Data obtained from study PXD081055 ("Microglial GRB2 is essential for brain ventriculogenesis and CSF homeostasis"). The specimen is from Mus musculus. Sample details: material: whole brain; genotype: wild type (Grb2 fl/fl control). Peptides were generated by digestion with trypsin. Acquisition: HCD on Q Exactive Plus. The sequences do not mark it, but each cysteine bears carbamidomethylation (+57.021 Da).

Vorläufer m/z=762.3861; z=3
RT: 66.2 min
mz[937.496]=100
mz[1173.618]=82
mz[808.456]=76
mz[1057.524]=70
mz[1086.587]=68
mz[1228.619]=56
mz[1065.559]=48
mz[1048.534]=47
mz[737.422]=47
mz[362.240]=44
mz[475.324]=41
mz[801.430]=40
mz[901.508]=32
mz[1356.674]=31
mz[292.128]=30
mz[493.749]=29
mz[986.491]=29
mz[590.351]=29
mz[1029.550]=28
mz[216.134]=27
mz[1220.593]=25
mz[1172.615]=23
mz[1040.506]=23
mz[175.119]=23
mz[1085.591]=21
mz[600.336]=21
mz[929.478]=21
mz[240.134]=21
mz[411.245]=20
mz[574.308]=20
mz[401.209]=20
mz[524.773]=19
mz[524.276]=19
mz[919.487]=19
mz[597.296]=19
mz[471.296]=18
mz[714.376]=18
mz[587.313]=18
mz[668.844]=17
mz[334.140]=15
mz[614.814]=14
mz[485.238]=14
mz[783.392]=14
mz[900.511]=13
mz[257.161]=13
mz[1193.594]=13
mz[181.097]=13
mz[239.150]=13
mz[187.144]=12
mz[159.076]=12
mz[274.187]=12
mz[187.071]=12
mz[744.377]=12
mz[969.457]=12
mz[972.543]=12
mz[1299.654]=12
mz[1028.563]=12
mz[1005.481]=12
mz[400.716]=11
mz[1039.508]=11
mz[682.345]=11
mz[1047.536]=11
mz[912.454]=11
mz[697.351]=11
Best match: KQTIENSQGAYQEAFDISKK
How sure: 0.99
Molecular formula: C99H157N27O35
Calculated monoisotopic mass: 2284.1335 Da
Matched intensity: 62%
Cleavages seen: 15 of 19
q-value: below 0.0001
Organism: Mus musculus
Neutral mass: 2284.136 Da
Interpreted peaks:
mz[937.496]=100 (y8)
mz[1173.618]=82 (n/a)
mz[808.456]=76 (y7)
mz[1057.524]=70 (b10)
mz[1086.587]=68 (n/a)
mz[1228.619]=56 (y10)
mz[1065.559]=48 (y9)
mz[1048.534]=47 (y9-NH3)
mz[737.422]=47 (y6)
mz[362.240]=44 (y3)
mz[475.324]=41 (y4)
mz[801.430]=40 (n/a)
mz[901.508]=32 (n/a)
mz[1356.674]=31 (y12)
mz[292.128]=30 (int YQ)
mz[493.749]=29 (b9++)
mz[986.491]=29 (b9)
mz[590.351]=29 (y5)
mz[1029.550]=28 (n/a)
mz[216.134]=27 (int SK)
mz[1220.593]=25 (b11)
mz[1172.615]=23 (n/a)
mz[1040.506]=23 (b10-NH3)
mz[175.119]=23 (n/a)
mz[1085.591]=21 (n/a)
mz[600.336]=21 (b5)
mz[929.478]=21 (n/a)
mz[240.134]=21 (b2-NH3)
mz[411.245]=20 (n/a)
mz[574.308]=20 (n/a)
mz[401.209]=20 (b7++)
mz[524.773]=19 (y9-NH3++)
mz[524.276]=19 (y9-H2O++)
mz[919.487]=19 (y8-H2O)
mz[597.296]=19 (n/a)
mz[471.296]=18 (b4)
mz[714.376]=18 (b6)
mz[587.313]=18 (n/a)
mz[668.844]=17 (n/a)
mz[334.140]=15 (int AFD)
mz[614.814]=14 (y10++)
mz[485.238]=14 (b9-NH3++)
mz[783.392]=14 (n/a)
mz[900.511]=13 (n/a)
mz[257.161]=13 (b2)
mz[1193.594]=13 (n/a)
mz[181.097]=13 (n/a)
mz[239.150]=13 (b2-H2O)
mz[187.144]=12 (n/a)
mz[159.076]=12 (n/a)
mz[274.187]=12 (n/a)
mz[187.071]=12 (n/a)
mz[744.377]=12 (n/a)
mz[969.457]=12 (b9-NH3)
mz[972.543]=12 (n/a)
mz[1299.654]=12 (y11)
mz[1028.563]=12 (n/a)
mz[1005.481]=12 (n/a)
mz[400.716]=11 (n/a)
mz[1039.508]=11 (b10-H2O)
mz[682.345]=11 (n/a)
mz[1047.536]=11 (n/a)
mz[912.454]=11 (n/a)
mz[697.351]=11 (b6-NH3)
Apparently also in the isolation window: DAYSGGAVNLYHVR (2+), giving y1 175.119, b2 187.071, y2 274.187, y3 411.245, y4 574.308, y7 900.511, y9 1028.563, y10 1085.591, y11 1172.615